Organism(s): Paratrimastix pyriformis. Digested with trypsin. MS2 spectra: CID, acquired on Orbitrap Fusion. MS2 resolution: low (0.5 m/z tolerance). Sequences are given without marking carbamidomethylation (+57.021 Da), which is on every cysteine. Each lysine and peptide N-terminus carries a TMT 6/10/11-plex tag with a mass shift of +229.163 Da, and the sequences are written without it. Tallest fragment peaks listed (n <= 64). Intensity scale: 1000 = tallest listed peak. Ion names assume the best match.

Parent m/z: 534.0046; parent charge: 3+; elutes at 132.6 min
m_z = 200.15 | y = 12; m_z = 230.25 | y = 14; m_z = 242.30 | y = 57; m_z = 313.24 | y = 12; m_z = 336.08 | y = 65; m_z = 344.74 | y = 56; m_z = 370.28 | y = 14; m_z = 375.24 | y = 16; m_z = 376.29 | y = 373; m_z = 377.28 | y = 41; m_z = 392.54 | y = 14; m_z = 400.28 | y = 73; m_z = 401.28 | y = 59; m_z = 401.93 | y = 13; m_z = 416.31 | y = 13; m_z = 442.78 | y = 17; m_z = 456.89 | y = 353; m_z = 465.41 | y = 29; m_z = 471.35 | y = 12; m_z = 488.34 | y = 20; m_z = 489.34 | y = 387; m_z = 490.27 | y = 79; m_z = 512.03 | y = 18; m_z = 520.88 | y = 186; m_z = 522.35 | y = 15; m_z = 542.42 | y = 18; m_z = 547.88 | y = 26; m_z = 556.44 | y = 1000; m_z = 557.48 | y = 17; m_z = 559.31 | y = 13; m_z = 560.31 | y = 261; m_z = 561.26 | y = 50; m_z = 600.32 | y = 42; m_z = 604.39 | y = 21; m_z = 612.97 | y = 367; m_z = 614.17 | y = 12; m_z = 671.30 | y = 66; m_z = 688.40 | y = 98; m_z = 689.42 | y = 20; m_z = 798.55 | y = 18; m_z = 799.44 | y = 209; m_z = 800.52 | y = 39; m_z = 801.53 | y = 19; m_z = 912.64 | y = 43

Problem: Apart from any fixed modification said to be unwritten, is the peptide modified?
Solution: None.

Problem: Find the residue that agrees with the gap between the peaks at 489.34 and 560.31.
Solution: The gap is 70.97, which matches alanine (A), residue mass 71.04.

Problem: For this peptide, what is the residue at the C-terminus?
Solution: Lysine, i.e. K.

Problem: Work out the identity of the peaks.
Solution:
y1 +K: 376.29
y2 +L: 489.34
y3 +A: 560.31
y4 +Q: 688.40
y4++: 344.74
y6++ +QL: 465.41
b3 +WLA: 600.32
b5 +AQ: 799.44
b5++: 400.28
b6 +L: 912.64
b6++: 456.89
b7++ +Q: 520.88
b8++ +A: 556.44
b9++ +L: 612.97
y1 iso1: 377.28
y2 iso1: 490.27
y3 iso1: 561.26
y4 iso1: 689.42
b5 iso1: 800.52

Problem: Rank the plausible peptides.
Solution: WLAAQLQALK - very high

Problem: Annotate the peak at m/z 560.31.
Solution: The ion observed at m/z 560.31 is y3. It represents the last 3 residues (ALK), charge 1+.